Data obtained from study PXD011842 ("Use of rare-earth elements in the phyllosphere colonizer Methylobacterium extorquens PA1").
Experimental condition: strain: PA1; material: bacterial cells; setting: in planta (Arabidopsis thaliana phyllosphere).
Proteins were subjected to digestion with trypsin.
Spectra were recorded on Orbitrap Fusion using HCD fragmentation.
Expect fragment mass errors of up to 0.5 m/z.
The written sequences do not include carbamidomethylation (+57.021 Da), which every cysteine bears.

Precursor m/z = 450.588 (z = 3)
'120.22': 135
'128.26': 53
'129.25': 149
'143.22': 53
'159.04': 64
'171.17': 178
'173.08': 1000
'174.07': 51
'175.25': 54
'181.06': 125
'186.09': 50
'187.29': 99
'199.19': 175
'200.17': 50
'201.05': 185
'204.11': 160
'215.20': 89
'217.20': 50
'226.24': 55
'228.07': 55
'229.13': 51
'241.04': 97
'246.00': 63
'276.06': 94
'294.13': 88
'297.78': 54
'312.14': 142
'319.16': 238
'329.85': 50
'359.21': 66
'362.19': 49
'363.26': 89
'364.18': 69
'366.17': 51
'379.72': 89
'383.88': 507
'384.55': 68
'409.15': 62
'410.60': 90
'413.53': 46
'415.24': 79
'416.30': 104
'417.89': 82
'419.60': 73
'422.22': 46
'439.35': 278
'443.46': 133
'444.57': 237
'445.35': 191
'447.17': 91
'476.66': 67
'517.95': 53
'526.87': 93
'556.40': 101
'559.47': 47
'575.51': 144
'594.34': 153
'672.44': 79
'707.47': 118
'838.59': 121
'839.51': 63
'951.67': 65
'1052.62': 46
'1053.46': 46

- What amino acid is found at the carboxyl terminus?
  K, lysine.

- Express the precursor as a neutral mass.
  By the relation M = (m/z − 1.00728) × 3, M is 1348.742 Da.

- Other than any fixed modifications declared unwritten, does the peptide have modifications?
  Modifications to report: none.

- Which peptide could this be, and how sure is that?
  SIPTLMIFKDGK
P(correct): 99%

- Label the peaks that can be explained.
  imm F (120.22), a2 (173.08), y2-H2O (186.09), b2 (201.05), y2 (204.11), y5++ (297.78), y3 (319.16), y10+++ (383.88), b8-H2O++ (443.46), precursor-H2O+++ (444.57), y4 (447.17), y9++ (526.87), y10++ (575.51), y5 (594.34), y6 (707.47), y7 (838.59), y7 iso1 (839.51), y8 (951.67), y9 (1052.62)

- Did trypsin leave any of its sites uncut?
  n = 1; after K9.

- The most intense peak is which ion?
  The ion a2 gives the peak at m/z 173.08; it corresponds to the first 2 residues (SI), charge 1+, minus CO.

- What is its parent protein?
  Thioredoxin (trxA, A0A1S1P312), residues 73 to 84.